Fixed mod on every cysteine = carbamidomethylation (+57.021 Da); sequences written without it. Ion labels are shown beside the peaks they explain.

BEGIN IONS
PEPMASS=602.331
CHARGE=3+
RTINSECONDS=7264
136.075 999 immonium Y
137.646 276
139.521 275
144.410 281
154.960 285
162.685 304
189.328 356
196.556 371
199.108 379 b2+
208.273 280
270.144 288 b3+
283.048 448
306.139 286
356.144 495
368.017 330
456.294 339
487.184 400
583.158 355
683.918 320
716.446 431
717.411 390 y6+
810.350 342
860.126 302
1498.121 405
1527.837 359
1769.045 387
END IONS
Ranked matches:
#1 TPAISDLNLYEQTVLK [tentative, 60%]

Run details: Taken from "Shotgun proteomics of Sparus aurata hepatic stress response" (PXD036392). Taxon: Sparus aurata. Recorded for this sample: material: liver; trial: overcrowding; time: 54 days. The protease used was trypsin. Note that the instrument was Q Exactive.